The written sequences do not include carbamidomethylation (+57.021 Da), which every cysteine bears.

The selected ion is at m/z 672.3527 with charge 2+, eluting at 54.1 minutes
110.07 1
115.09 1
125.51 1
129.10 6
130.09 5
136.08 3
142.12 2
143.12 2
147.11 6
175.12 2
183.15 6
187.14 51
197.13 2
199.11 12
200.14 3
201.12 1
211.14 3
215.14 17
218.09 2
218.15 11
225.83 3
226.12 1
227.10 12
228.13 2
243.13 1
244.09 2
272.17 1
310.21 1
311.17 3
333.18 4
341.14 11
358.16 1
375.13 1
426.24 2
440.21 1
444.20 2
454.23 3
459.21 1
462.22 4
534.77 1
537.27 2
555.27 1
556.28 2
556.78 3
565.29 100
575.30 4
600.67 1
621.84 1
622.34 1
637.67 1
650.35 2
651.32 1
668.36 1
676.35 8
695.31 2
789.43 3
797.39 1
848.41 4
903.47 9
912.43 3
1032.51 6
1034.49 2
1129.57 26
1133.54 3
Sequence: TLPENLTLEDAK (high)
Mods: none; Chemical formula: C58H98N14O22; Precursor error: -5.3 ppm; Cleavages seen: 11 of 11; Source protein: Histone acetyltransferase KAT2A (KAT2A, Q92830); Residues: 435-446; Protein's organism: Homo sapiens; Measured neutral mass: 1342.691 Da; Residues whose order the peaks leave open: none
Peak labels:
y1-H2O+	129.10
y1-NH3+	130.09
y1+	147.11
LP-CO internal	183.15
a2+	187.14
b2-H2O+	197.13
PE-CO internal	199.11
y2-H2O+	200.14
y2-NH3+	201.12
LP internal	211.14
b2+	215.14
y2+	218.15
PE internal	227.10
NL internal	228.13
LE internal	243.13
EN internal	244.09
y3+	333.18
PEN internal	341.14
y4-H2O+	444.20
LPEN internal	454.23
TLED internal	459.21
y4+	462.22
b5-H2O+	537.27
b5+	555.27
y10-H2O++	556.28
y10-NH3++	556.78
y10++	565.29
y5+	575.30
y11++	621.84
y11++ isotope	622.34
b6-H2O+	650.35
b6+	668.36
y6+	676.35
y7+	789.43
y8+	903.47
y9+	1032.51
y10+	1129.57

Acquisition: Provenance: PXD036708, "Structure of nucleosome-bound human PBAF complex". The sample derives from Homo sapiens. Sample details: strain: Expi293F; material: purified recombinant PBAF complex bound to acetylated nucleosome; treatment: DSS cross-linking with ADP-BeF3. Digested with trypsin. Spectra were acquired by HCD fragmentation; the instrument was Q Exactive.